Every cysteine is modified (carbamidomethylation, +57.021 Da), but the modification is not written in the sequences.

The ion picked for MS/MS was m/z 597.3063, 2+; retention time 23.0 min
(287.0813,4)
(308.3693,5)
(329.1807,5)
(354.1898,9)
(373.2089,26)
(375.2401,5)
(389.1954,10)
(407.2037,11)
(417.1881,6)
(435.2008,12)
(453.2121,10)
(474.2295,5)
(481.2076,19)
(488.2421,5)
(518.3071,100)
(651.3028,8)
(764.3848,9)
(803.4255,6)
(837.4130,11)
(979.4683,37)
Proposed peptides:
1. TISQLYDPEK: firm
Explained intensity: 30%
Cleavages seen: 5 of 9
Protein's organism: Escherichia coli
Matched peaks: ISQ internal (329.18) | y3 (373.21) | y4 (488.24) | y5 (651.30) | y6 (764.38) | y8 (979.47)

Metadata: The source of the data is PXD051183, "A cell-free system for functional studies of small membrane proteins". Material from Escherichia coli was analysed. Small bacterial membrane proteins (MgrB, SafA, AcrZ) were made in a cell-free transcription-translation system with lipid sponge droplets, and their function was tested. The FLAG-tagged proteins were used as bait in in vitro co-immunoprecipitations with detergent-solubilized E. coli membranes from the matching knockout strains, or with purified PhoQ, and the bound proteins were identified by shotgun proteomics. Sample conditions: extract: anti-FLAG magnetic bead pull-down. The digesting enzyme was trypsin. Spectra from Orbitrap Exploris 480.